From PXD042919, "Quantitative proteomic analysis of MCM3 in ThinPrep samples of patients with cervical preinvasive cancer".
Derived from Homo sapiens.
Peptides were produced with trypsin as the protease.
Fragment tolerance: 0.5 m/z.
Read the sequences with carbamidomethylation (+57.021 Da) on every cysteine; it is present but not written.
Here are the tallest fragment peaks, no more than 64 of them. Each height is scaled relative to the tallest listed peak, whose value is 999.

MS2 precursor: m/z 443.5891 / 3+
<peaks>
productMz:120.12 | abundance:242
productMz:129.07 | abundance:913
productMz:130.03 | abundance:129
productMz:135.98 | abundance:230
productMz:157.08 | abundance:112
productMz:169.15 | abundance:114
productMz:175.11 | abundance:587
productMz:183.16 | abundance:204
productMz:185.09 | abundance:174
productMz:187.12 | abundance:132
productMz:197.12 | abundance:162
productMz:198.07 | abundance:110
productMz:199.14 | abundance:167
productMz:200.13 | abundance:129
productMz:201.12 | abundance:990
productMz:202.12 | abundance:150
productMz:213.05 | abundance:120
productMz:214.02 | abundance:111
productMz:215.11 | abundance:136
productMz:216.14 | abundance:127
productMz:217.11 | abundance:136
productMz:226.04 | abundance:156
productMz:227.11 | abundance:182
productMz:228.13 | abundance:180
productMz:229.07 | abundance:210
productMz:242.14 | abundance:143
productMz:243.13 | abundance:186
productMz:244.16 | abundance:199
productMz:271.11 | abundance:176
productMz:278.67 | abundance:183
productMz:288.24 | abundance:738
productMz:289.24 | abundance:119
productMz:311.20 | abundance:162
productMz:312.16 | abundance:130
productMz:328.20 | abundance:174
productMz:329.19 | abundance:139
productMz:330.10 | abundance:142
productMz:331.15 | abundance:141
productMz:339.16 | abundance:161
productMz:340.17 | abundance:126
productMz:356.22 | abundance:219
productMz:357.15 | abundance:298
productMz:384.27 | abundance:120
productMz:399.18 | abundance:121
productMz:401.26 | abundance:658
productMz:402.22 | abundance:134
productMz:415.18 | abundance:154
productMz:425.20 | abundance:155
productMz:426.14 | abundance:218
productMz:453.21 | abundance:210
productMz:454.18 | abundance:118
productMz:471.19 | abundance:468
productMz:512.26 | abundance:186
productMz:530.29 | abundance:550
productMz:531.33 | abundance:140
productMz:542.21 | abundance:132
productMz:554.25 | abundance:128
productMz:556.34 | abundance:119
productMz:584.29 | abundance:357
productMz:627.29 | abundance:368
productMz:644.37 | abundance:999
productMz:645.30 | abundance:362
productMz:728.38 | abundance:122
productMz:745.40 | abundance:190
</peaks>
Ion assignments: 175.11 (y1+ +R), 288.24 (y2+ +L), 401.26 (y3+ +L), 530.29 (y4+ +E), 644.37 (y5+ +N), 745.40 (y6+ +T), 229.07 (b2+ +DL), 357.15 (b3+ +K), 471.19 (b4+ +N), 584.29 (b5+ +I), 157.08 (y1-H2O+), 271.11 (y2-NH3+), 384.27 (y3-NH3+), 339.16 (b3-H2O+), 453.21 (b4-H2O+), 201.12 (a2+), 512.26 (y4-H2O+ or b9-H2O++), 402.22 (y3+ 13C), 531.33 (y4+ 13C), 645.30 (y5+ 13C)
Match: DLKNITNELLR
Chance of being right: 99%
Could also be: none close
Mods: none | Precursor error: -0.4 ppm | Matched intensity: 50% | Protein: Periplakin (PPL, O60437) | Taxon: Homo sapiens | Measured neutral mass: 1327.745 Da | Order taken from the database: D1-L2